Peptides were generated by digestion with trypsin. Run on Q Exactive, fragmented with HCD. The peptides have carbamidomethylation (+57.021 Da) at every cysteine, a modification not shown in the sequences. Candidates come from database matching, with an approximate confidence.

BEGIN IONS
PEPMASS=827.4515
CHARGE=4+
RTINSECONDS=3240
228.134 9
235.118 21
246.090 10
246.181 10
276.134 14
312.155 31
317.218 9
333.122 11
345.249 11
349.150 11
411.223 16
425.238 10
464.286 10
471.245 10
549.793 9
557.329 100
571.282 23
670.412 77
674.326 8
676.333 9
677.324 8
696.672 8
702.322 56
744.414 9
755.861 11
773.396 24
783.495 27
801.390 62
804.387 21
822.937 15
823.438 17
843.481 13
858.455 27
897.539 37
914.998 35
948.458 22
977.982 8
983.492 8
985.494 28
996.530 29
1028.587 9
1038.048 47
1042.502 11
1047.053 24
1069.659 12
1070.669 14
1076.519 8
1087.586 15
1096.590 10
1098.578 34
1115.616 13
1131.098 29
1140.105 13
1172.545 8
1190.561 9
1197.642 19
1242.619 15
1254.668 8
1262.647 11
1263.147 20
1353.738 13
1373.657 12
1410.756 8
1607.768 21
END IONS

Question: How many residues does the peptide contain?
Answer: The peptide is 31 residues long.

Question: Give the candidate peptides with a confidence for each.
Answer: TEELRDLGALVGVGPHALYTVSMNILPDVVK
Confidence: confident

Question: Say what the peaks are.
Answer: y2 = 246.181 | y3 = 345.249 | y5 = 557.329 | y6 = 670.412 | y7 = 783.495 | y8 = 897.539 | y9 = 1028.587 | y10 = 1115.616 | b9 = 985.494 | b10 = 1098.578 | b10^2 = 549.793 | b11 = 1197.642 | b12 = 1254.668 | b13 = 1353.738 | b14 = 1410.756 | b16^2 = 822.937 | b17^2 = 858.455 | b18^2 = 914.998 | b19^2 = 996.530 | b20^2 = 1047.053 | b21^2 = 1096.590 | b22^2 = 1140.105 | b24^2 = 1262.647 | y15-17^2 = 823.438 | b20-18^2 = 1038.048 | b21-18^2 = 1087.586 | b22-18^2 = 1131.098 | int NI = 228.134 | int PH = 235.118 | int MN = 246.090 | int PDV = 312.155 | int SMN = 333.122 | int PDVV = 411.223 | int LPDV = 425.238 | b24^2 M+1 = 1263.147
Likely co-fragmented peptide: DRDIAMVFQNYALYPHMTVFDNMAFGLK/4 at m/z 827.65, with y3 = 317.218 | y4 = 464.286 | b5 = 571.282 | b6 = 702.322 | b7 = 801.390 | b8 = 948.458 | y9 = 1042.502 | b9 = 1076.519 | b10 = 1190.561 | y11 = 1242.619 | y12 = 1373.657 | y14 = 1607.768